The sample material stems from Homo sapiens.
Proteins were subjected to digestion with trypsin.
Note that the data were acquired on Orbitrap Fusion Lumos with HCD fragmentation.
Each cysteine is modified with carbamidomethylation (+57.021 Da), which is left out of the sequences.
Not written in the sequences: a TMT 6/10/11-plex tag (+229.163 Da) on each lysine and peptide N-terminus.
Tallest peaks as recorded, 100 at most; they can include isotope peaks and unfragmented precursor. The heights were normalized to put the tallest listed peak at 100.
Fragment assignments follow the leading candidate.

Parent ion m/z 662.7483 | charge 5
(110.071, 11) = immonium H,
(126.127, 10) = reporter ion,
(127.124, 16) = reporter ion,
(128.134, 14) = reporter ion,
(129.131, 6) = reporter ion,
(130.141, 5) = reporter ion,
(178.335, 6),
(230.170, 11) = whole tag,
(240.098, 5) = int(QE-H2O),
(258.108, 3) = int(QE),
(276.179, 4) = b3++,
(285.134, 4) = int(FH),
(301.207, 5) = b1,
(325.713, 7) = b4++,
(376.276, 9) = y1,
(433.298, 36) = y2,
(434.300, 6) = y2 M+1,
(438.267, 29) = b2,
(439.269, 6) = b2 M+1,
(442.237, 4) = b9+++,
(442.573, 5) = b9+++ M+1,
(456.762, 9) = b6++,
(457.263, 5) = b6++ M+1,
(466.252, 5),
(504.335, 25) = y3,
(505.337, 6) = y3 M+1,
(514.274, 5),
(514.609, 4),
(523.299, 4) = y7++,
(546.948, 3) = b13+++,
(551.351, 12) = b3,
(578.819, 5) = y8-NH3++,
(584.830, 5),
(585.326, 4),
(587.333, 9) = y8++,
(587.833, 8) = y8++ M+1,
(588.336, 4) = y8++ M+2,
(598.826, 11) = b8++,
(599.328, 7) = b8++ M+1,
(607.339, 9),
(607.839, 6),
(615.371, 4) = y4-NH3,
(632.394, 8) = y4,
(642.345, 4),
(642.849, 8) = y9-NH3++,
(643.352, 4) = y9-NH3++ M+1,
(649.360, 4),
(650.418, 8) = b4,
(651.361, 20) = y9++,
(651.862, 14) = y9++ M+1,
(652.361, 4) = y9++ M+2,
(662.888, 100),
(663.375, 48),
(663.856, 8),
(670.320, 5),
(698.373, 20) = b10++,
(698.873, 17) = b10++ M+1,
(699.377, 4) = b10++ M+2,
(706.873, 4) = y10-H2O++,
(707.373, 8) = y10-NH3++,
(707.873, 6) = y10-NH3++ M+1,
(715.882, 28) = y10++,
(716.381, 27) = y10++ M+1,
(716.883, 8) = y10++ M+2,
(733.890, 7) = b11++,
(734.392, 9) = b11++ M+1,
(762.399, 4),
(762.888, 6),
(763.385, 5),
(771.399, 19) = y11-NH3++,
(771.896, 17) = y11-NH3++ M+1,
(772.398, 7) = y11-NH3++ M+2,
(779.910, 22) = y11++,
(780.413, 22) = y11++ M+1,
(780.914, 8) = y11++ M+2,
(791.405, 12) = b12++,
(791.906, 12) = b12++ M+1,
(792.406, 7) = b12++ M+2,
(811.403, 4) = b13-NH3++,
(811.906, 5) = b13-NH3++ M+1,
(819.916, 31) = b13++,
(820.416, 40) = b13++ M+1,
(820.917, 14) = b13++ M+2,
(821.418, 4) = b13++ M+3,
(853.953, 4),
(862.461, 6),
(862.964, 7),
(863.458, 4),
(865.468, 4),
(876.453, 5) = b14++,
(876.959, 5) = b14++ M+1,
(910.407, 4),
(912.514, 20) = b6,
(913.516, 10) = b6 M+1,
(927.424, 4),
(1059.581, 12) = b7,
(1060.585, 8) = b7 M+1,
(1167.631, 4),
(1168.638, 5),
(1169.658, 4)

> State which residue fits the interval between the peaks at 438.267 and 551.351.
Between the peaks lies a gap of 113.084, matching leucine or isoleucine (L/I), for which the residue mass is 113.084.

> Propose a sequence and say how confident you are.
AHIVFDFHQAADGIQEQQRQEQAGK
ID confidence: 0.99

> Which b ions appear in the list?
b1, b2, b3, b4, b6, b7, b8, b9, b10, b11, b12, b13 and b14.

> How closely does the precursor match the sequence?
That is an error of -0.2 ppm, since the calculated m/z is 662.7484.

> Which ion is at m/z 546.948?
What appears at m/z 546.948 is b13+++, namely the first 13 residues (AHIVFDFHQAADG), charge 3+.